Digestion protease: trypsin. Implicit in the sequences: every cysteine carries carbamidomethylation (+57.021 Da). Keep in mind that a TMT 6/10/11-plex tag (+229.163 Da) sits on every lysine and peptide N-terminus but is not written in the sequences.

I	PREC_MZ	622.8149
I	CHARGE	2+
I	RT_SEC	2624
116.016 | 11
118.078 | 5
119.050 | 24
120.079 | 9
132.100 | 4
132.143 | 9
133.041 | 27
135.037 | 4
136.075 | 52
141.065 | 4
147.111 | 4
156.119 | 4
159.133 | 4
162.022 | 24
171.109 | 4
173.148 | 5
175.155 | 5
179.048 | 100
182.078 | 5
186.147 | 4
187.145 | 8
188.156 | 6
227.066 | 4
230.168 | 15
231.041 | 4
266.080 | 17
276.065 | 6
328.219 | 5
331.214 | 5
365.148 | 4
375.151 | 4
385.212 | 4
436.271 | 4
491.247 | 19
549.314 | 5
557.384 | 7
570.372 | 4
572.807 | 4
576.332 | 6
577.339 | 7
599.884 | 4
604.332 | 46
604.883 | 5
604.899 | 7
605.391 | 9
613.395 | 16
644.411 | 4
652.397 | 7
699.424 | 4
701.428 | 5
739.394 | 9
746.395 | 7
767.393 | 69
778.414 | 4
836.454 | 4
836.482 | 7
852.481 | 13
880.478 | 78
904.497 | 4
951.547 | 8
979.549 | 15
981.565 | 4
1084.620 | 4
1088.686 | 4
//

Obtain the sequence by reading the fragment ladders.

Precursor record: m/z 622.8149 | charge 2+ | neutral mass 1243.615 Da.

The y-ion series, read from the C-terminus, with a start of 19.018 (water plus a proton):
y1 179.048: +160.030 = C(+57.02)
y2 266.080: +87.032 = S
y3 365.148: +99.068 = V
From the last y ion to the whole peptide (MH+): 879.47 = an unresolved gap

b ladder from the N-terminus, baseline proton = 1.007:
b1 331.214: +330.207 = T with the terminal +229.16
b2 491.247: +160.033 = C(+57.02)
b3 604.332: +113.085 = L/I
b4 767.393: +163.061 = Y
b5 880.478: +113.085 = L/I
b6 979.549: +99.071 = V
What is left from the last b ion to MH+ less water: 247.06 = possibly C(+57.02) + S (order not shown)

The matched peptide reads TCLYLVSC and has a calculated mass of 1243.614 Da. These steps cannot tell L from I.

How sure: 0.99
What each peak is: 133.04 -> Imm-C(cam); 136.08 -> Imm-Y; 179.05 -> y1; 230.17 -> intact tag; 266.08 -> y2; 331.21 -> b1; 365.15 -> y3; 491.25 -> b2; 576.33 -> a3; 604.33 -> b3; 767.39 -> b4; 852.48 -> a5; 880.48 -> b5; 951.55 -> a6; 979.55 -> b6